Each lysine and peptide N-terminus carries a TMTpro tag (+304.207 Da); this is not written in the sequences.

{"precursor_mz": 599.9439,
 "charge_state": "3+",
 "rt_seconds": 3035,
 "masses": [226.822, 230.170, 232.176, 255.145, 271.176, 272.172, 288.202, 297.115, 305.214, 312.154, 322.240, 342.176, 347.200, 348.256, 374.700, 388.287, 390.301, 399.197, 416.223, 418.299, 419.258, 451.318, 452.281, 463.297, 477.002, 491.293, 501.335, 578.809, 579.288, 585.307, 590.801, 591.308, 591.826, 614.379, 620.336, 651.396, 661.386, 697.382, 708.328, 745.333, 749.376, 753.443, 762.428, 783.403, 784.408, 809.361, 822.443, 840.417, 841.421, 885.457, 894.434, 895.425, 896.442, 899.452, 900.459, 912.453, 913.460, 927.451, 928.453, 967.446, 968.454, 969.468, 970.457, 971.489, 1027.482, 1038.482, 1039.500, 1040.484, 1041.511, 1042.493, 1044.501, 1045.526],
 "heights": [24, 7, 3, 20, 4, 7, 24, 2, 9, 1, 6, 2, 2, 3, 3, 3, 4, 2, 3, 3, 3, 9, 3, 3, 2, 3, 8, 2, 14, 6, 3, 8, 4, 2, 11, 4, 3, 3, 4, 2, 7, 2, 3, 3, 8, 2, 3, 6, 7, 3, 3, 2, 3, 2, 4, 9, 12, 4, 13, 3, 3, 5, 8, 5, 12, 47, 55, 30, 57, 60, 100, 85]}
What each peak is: no assignments
Rank 1: no reliable match
Observed mass: 1796.810 Da
A peptide near this m/z would explain some peaks: WEYGSPR, 2+, precursor 599.81. Ions: 272.172 -> y2 | 416.223 -> y4 | 579.288 -> y5 | 620.336 -> b2 | 708.328 -> y6 | 783.403 -> b3 | 840.417 -> b4 | 927.451 -> b5

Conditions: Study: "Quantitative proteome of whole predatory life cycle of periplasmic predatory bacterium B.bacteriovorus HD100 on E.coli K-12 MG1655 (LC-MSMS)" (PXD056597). The biological source of the sample is Bdellovibrio bacteriovorus HD100. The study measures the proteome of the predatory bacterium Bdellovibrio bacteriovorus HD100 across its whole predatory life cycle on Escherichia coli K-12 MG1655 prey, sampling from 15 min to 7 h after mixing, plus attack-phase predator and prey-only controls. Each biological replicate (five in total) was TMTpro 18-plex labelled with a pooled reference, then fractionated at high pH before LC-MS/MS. The sample: strain: HD100 and K-12 MG1655; material: cell pellet; genotype: wild type; medium: Ca/HEPES buffer. The proteins underwent trypsin digestion. These spectra were measured on Orbitrap Fusion Lumos.